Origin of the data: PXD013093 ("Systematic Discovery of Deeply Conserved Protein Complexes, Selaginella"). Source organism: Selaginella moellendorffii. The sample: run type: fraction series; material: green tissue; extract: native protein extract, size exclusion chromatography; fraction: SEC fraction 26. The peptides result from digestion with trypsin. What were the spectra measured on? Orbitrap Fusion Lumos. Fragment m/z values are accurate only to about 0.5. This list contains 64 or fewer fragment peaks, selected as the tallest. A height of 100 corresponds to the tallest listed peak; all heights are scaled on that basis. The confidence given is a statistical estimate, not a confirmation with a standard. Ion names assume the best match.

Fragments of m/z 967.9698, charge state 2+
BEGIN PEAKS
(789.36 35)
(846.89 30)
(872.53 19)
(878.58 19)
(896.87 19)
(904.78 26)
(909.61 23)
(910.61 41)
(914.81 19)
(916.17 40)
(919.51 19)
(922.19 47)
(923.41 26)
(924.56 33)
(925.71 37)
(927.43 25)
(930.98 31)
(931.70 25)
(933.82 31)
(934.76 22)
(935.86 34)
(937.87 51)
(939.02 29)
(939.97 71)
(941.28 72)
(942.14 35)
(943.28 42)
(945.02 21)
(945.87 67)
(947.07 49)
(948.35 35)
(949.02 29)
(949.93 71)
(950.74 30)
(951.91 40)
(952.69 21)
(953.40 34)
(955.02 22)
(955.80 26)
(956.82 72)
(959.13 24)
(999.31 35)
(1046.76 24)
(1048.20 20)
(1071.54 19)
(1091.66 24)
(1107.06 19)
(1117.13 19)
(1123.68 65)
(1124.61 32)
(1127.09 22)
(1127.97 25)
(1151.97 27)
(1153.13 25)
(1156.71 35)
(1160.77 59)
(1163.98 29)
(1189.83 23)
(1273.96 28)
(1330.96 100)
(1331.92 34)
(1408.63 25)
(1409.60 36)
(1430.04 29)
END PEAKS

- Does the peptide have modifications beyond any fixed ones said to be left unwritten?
  No, there is none to report.

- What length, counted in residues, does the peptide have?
  17 amino acid residues.

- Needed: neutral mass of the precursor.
  Result 1933.925 Da; calc: (m/z − 1.00728) × 2.

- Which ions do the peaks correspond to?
  909.61  y7
959.13  precursor-H2O^2
1160.77  y9

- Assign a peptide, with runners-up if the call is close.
  GSVDFVGINHYTTYYAK
Probability: 99%

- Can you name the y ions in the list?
  y7 and y9.

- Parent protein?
  Glycoside hydrolase family 1 protein (SELMODRAFT_185578, D8T5C8), residues 321 to 337 (not unique: other genes encoding it, 1).

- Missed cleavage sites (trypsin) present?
  No.

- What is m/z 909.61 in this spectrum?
  m/z: 909.61 | Ion: y7 | Description: the last 7 residues (YTTYYAK), charge 1+